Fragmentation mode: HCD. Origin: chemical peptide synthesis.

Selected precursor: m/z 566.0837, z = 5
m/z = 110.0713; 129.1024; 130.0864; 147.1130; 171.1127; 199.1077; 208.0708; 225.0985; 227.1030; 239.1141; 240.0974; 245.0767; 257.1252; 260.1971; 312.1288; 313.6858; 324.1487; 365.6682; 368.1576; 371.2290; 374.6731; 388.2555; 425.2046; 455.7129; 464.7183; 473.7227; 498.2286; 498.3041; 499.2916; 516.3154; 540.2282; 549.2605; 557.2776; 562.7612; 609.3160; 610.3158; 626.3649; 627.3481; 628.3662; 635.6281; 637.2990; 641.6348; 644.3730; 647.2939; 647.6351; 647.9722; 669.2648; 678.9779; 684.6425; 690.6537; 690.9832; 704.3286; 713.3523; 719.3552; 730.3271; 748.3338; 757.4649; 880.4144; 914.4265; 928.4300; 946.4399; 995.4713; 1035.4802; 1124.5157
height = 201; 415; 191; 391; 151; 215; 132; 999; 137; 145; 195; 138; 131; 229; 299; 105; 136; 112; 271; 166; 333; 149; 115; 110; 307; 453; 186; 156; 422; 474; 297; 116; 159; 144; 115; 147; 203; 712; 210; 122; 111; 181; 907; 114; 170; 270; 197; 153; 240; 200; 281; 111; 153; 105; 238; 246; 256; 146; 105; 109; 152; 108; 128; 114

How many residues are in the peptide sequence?
25 amino acid residues.

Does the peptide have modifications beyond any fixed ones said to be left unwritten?
None to report.

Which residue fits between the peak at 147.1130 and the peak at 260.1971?
Gap: 113.0841 | Match: leucine or isoleucine (L/I) | Residue mass: 113.0841

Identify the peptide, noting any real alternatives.
SHSPTHTPTPETKPPTEDELQQQIK (0.99)

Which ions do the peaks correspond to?
225.0985 [b_2] | 644.3730 [y_5] | 627.3481 [y_5-NH3] | 516.3154 [y_4] | 473.7227 [b_9++] | 499.2916 [y_4-NH3] | 129.1024 [y_1-H2O] | 147.1130 [y_1] | 374.6731 [b_7++] | 464.7183 [b_9-H2O++] | 312.1288 [b_3] | 540.2282 [int PPTED] | 690.9832 [b_19+++ isotope] | 647.9722 [b_18+++ isotope] | 757.4649 [y_6] | 748.3338 [b_7] | 730.3271 [b_7-H2O] | 260.1971 [y_2] | 199.1077 [int PT] | 110.0713 [imm(H)] | 690.6537 [b_19+++] | 130.0864 [y_1-NH3] | 647.6351 [b_18+++] | 371.2290 [y_3-NH3] | 557.2776 [y_9-NH3++] | 498.3041 [y_4-H2O] | 946.4399 [b_9] | 171.1127 [int PT-CO] | 388.2555 [y_3] | 239.1141 [int TH] | 245.0767 [int ED] | 227.1030 [int PE] | 324.1487 [b_6++] | 257.1252 [int QQ] | 1035.4802 [b_19++] | 425.2046 [int PTPE] | 647.2939 [b_6] | 365.6682 [b_7-H2O++] | 637.2990 [b_12++] | 928.4300 [b_9-H2O]

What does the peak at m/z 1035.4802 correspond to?
You are looking at b_19++ at m/z 1035.4802, which corresponds to the first 19 residues (SHSPTHTPTPETKPPTEDE), charge 2+.

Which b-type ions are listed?
b2, b3, b6, b7, b9, b12, b18 and b19.

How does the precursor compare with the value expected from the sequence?
Error -0.4 ppm vs. calculated m/z 566.0839.